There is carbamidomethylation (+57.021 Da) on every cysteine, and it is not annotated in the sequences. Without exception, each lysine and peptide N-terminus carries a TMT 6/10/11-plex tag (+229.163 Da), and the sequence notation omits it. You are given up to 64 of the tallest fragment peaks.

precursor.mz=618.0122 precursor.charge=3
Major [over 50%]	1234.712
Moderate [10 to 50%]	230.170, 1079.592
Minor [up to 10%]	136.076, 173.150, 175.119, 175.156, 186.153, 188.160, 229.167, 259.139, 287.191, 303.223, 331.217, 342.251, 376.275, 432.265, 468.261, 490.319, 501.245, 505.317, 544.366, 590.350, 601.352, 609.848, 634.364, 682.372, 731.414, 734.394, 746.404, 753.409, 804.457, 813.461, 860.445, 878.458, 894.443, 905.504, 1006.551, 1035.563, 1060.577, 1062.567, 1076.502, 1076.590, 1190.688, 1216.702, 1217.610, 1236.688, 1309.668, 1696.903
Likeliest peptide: VHSEAISPAPEEK
How sure: probable, 90%
PTMs: only the fixed ones; Formula: C76[13C]8H136N18[15N]2O26; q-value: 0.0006; From protein: Uncharacterized protein KIAA1671 (KIAA1671, Q9BY89); Taxon: Homo sapiens; Residues the ladder does not order: V1-E4, I6-A9
Annotated peaks:
mz,ion
376.275,y1
505.317,y2
634.364,y3
731.414,y4
682.372,b4
753.409,b5
468.261,b7-H2O++
230.170,intact tag

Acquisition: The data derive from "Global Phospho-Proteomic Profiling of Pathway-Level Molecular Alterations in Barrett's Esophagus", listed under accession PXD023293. Organism(s): Homo sapiens. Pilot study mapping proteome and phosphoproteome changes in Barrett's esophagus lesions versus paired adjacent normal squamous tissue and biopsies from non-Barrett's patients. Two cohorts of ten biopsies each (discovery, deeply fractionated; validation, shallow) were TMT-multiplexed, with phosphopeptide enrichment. Recorded for this sample: material: esophageal biopsy; multiplexed: Barrett's esophagus, paired adjacent normal and non-Barrett's control biopsies. Proteins were digested with trypsin. MS instrument: Q Exactive HF-X. Where isotope peaks gave a fragment's charge, it was converted to its singly charged m/z.